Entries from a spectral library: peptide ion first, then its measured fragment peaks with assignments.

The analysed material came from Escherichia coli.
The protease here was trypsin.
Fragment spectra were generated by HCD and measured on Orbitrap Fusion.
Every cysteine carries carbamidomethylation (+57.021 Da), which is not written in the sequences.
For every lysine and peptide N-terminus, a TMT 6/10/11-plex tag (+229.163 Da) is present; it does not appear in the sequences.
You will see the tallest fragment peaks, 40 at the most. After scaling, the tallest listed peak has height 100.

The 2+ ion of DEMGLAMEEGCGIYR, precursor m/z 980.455
112.853 (6)
112.924 (9)
112.940 (8)
119.035 (7)
119.127 (8)
125.820 (8)
125.840 (6)
133.024 (6)
133.111 (7)
136.075 (8) [immonium Y]
141.025 (7)
141.082 (7)
149.699 (7)
159.270 (6)
175.118 (28) [y1]
181.244 (7)
181.250 (13)
181.607 (100)
181.614 (20)
188.166 (8)
190.379 (7)
230.176 (21)
321.155 (6) [y2-NH3]
345.203 (24) [b1]
446.251 (11) [a2]
474.245 (12) [b2]
504.277 (10)
646.292 (14)
662.308 (13) [b4]
725.339 (12) [y6]
747.398 (7) [a5]
775.390 (13) [b5]
846.427 (19) [b6]
854.381 (7) [y7]
977.472 (11) [b7]
1235.549 (6) [b9]
1298.586 (6) [y11]
1314.639 (20)
1355.603 (8) [y12]
1801.756 (28)
Chance of being right: 0.99

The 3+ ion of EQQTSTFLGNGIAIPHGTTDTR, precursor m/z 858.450
120.081 (19) [immonium F]
147.113 (19)
155.081 (20)
175.119 (21) [y1]
181.611 (64)
226.155 (25)
230.176 (39)
235.119 (16)
244.165 (100)
268.165 (28)
276.166 (93) [y2]
288.118 (37)
443.730 (15)
515.308 (40)
615.336 (17) [b3]
646.349 (19)
650.309 (23) [y6]
696.853 (47) [y14-NH3++]
716.382 (15) [b4]
785.442 (19)
849.449 (14)
874.459 (62)
875.462 (66)
884.421 (94) [y8]
886.451 (21) [b6-H2O]
904.463 (37) [b6]
945.496 (46)
946.499 (53)
1008.464 (14)
1033.520 (16) [b7-H2O]
1051.528 (47) [b7]
1068.541 (29) [y10]
1164.614 (17) [b8]
1171.530 (14)
1172.532 (20)
1208.186 (18)
1335.590 (19)
1392.699 (19) [b11]
1444.739 (14)
1472.737 (36)
Chance of being right: 0.99